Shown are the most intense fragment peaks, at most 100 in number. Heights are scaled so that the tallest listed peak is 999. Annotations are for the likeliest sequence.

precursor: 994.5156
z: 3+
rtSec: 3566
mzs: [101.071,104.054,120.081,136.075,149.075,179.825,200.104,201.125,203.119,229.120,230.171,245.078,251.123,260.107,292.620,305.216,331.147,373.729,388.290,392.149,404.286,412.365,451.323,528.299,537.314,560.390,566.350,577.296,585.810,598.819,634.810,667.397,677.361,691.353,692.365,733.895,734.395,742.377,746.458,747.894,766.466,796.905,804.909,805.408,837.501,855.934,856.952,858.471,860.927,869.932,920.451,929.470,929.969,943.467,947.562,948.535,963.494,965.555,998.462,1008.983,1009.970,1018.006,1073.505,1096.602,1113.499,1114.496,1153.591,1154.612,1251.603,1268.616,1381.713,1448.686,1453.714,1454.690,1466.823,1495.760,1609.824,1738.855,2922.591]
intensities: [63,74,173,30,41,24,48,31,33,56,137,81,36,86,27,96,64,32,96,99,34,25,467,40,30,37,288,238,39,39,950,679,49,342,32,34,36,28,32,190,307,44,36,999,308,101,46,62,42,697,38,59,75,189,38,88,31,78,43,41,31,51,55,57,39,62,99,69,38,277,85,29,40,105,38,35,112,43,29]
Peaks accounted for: 805.408: b11²⁺; 634.810: b8²⁺; 869.932: b12²⁺; 667.397: y3; 451.323: y1; 691.353: b9²⁺; 837.501: y5; 766.466: y4; 566.350: y2; 1268.616: b8; 577.296: b7²⁺; 747.894: b10²⁺; 943.467: b13²⁺; 120.081: F immonium; 1609.824: b11; 392.149: internal-DEF; 1153.591: b7; 305.216: intact tag; 948.535: y6-NH3; 260.107: internal-MQ; 1381.713: b9; 245.078: internal-DE; 965.555: y6; 104.054: M immonium; 331.147: internal-MQA; 101.071: Q immonium; 858.471: b5-NH3; 1096.602: y7; 229.120: internal-DL; 200.104: internal-QA; 796.905: b11-NH3²⁺; 1738.855: b12; 860.927: b12-H2O²⁺; 1008.983: b14²⁺; 947.562: y6-H2O; 1251.603: b8-NH3; 560.390: b2; 404.286: b1; 373.729: b4²⁺; 746.458: b4; 963.494: y14-H2O²⁺; 201.125: internal-VT; 136.075: Y immonium
Likeliest peptide: (tmtpro)-VRGEEYDDLLDEFMQAVTDK(tmtpro)
Assignment confidence: 99%
Modified residues: a TMTpro tag on the N-terminus and a TMTpro tag on K20
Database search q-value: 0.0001
From protein: NADP-dependent malic enzyme, mitochondrial (Me3, Q8BMF3)
Species: Mus musculus
Precursor neutral mass: 2980.525 Da
Order not shown by the fragments: G3-E4, E5-D7

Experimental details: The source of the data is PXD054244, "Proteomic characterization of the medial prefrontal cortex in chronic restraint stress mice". Species of origin: Mus musculus. Recorded for this sample: material: medial prefrontal cortex. Peptides were produced with trypsin as the protease. Which instrument? Orbitrap Fusion Lumos.